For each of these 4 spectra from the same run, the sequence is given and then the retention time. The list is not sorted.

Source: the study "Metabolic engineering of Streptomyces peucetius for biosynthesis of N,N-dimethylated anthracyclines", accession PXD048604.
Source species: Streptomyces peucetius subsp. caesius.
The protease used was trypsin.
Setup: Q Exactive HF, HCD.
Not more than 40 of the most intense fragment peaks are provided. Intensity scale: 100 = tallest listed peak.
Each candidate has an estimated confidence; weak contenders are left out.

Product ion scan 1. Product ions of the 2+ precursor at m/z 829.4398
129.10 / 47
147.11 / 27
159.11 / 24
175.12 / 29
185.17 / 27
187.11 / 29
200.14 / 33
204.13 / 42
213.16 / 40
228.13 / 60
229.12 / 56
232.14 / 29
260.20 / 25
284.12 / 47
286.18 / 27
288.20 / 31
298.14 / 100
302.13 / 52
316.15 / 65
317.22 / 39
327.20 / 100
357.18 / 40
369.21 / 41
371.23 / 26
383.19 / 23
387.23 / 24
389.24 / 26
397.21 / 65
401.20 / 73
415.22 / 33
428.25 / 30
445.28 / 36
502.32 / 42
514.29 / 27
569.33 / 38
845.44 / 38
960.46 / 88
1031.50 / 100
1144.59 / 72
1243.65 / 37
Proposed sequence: IDSVVLAN[+0.9840]GDEVQIGK, 99%
Ion assignments: 147.11: y(1), 204.13: y(2), 317.22: y(3), 445.28: y(4), 845.44: y(8), 960.46: y(9), 1031.50: y(10), 1144.59: y(11), 1243.65: y(12), 229.12: b(2), 316.15: b(3), 415.22: b(4), 514.29: b(5), 129.10: y(1)-H2O, 187.11: y(2)-NH3, 428.25: y(4)-NH3, 298.14: b(3)-H2O, 397.21: b(4)-H2O, 387.23: a(4), 185.17: int VL-CO, 200.14: int VQ-CO, 213.16: int VL, 228.13: int VQ, 284.12: int DSV-H2O, 286.18: int SVV, 302.13: int DSV, 357.18: int EVQ, 401.20: int DSVV
Retention time: 44.5 min

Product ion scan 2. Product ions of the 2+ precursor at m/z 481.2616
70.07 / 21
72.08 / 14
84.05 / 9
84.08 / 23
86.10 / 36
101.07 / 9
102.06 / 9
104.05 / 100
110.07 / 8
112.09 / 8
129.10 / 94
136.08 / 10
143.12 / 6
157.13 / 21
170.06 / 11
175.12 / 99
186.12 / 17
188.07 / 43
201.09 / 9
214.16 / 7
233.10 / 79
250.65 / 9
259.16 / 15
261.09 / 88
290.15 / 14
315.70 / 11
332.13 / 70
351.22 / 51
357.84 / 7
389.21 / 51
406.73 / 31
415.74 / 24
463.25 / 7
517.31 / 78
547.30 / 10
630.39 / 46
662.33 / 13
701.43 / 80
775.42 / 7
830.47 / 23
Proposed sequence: MEALKVDR, 99%
Ion assignments: 175.12: y(1), 290.15: y(2), 389.21: y(3), 517.31: y(4), 259.16: y(4) 2+, 630.39: y(5), 315.70: y(5) 2+, 701.43: y(6), 351.22: y(6) 2+, 830.47: y(7), 415.74: y(7) 2+, 261.09: b(2), 332.13: b(3), 250.65: y(4)-NH3 2+, 406.73: y(7)-H2O 2+, 233.10: a(2), 201.09: int EA, 72.08: Imm-V, 84.05: Imm-E-H2O, 84.08: Imm-K-NH3, 86.10: Imm-L/I, 102.06: Imm-E, 104.05: Imm-M, 112.09: Imm-R-NH3
Retention time: 26.3 min

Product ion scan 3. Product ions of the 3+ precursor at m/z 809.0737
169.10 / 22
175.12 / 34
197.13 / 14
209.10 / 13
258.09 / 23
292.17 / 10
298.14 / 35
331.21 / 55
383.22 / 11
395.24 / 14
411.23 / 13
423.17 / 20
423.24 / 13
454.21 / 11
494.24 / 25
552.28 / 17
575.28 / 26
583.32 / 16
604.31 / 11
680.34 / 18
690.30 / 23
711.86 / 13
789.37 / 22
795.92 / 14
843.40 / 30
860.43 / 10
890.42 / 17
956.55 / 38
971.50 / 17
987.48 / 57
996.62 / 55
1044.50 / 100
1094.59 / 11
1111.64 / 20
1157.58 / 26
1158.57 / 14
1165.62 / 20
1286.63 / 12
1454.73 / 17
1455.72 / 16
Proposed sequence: LTAHEQYKPAEIGPTVDEN[+0.9840]GVR, 99%
Ion assignments: 175.12: y(1), 331.21: y(3), 575.28: y(5), 690.30: y(6), 789.37: y(7), 890.42: y(8), 987.48: y(9), 494.24: y(9) 2+, 1044.50: y(10), 1157.58: y(11), 1286.63: y(12), 1454.73: y(14), 423.24: b(4), 552.28: b(5), 680.34: b(6), 843.40: b(7), 971.50: b(8), 197.13: b(2)-H2O, 395.24: a(4), 169.10: int PA, 209.10: int AH, 292.17: int YK, 298.14: int PAE, 411.23: int PAEI
Retention time: 33.4 min

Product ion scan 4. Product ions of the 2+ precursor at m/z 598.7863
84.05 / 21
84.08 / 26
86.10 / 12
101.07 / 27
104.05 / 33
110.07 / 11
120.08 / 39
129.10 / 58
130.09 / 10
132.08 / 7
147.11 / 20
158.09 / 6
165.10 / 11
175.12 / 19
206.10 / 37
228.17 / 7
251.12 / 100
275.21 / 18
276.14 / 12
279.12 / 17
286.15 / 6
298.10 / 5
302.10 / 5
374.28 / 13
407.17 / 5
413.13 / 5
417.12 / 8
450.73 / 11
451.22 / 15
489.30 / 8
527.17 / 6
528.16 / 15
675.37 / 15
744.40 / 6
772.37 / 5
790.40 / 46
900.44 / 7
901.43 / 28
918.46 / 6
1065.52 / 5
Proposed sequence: MFQN[+0.9840]ADDVKK, 99%
Ion assignments: 147.11: y(1), 275.21: y(2), 374.28: y(3), 489.30: y(4), 675.37: y(6), 790.40: y(7), 918.46: y(8), 1065.52: y(9), 279.12: b(2), 407.17: b(3), 129.10: y(1)-H2O, 130.09: y(1)-NH3, 900.44: y(8)-H2O, 901.43: y(8)-NH3, 450.73: y(8)-H2O 2+, 451.22: y(8)-NH3 2+, 251.12: a(2), 228.17: int VK, 276.14: int FQ, 302.10: int N[+0.9840]AD, 417.12: int N[+0.9840]ADD, 84.05: Imm-Q-NH3, 84.08: Imm-K-NH3, 101.07: Imm-Q, 104.05: Imm-M, 120.08: Imm-F
Retention time: 24.7 min